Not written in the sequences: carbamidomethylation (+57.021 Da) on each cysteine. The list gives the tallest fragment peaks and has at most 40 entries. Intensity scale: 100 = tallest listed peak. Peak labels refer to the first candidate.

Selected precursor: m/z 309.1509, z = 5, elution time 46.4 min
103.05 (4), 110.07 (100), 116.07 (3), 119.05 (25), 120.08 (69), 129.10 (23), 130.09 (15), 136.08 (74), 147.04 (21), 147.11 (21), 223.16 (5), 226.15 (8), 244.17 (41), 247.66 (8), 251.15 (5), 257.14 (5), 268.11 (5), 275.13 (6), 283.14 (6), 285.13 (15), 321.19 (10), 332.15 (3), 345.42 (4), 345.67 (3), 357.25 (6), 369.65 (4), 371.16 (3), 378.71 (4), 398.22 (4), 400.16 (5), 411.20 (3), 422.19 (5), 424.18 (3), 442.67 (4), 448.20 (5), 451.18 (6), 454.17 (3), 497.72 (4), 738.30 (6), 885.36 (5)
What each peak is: y1 +K = 147.11, y2 +P = 244.17, y3 +I = 357.25, y4++ +H = 247.66, y5++ +F = 321.19, y6++ +D = 378.71, y10+++ = 411.20, b3 +YFH = 448.20, b7++ = 451.18, y1-H2O = 129.10, y1-NH3 = 130.09, y2-H2O = 226.15, b7-NH3++ = 442.67, a2 = 283.14, int HI-CO = 223.16, int HI = 251.15, int FH-CO = 257.14, int HH = 275.13, int FH = 285.13, int FHI = 398.22, int DFH = 400.16, int FHH = 422.19, int HNSD = 454.17, imm(H) = 110.07, imm(F) = 120.08, imm(Y) = 136.08
Leading candidate: YFHHNSDFHIPK - secure
Molecular formula: C73H96N20O18; Error: -2.0 ppm; Backbone bonds with an ion: 8 of 11; Organism: Homo sapiens; Measured neutral mass: 1540.718 Da

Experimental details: Source organism: Homo sapiens. Digestion: trypsin. Fragment ions were generated by HCD.